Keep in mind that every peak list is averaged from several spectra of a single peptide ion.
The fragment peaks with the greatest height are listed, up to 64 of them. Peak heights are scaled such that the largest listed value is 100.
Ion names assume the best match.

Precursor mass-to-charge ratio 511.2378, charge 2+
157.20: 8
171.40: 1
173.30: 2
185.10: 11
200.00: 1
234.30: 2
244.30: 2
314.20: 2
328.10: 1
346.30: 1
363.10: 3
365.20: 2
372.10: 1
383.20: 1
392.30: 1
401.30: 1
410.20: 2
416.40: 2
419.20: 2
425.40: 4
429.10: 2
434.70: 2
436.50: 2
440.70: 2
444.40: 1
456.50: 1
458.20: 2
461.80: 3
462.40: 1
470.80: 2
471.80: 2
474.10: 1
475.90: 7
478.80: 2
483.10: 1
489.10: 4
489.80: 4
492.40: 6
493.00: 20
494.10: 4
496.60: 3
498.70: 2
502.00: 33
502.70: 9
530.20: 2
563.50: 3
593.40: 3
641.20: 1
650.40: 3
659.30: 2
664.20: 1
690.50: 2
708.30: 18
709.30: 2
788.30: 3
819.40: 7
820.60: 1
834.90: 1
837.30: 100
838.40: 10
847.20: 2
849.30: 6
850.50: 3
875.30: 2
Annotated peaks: 157.20: a2, 185.10: b2, 234.30: y2, 363.10: y3, 419.20: y7++, 475.90: y8++, 492.40: y4, 502.00: p-H2O++, 593.40: y5, 659.30: b6, 708.30: y6, 709.30: y6 M+1, 788.30: b7, 819.40: y7-H2O, 820.60: y7-H2O M+1, 837.30: y7, 838.40: y7 M+1
Interpretation: AIEDTEESK, very strong, 99%
Mods: none | Formula: C41H68N10O20 | Theoretical neutral mass: 1020.4611 Da | Matched intensity: 65% | Species: Schizosaccharomyces pombe | Order taken from the database: S8-K9

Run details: In terms of species, the sample is from Schizosaccharomyces pombe. The spectra were recorded with CID fragmentation. Fragment masses are of low resolution, good to about 0.5 m/z.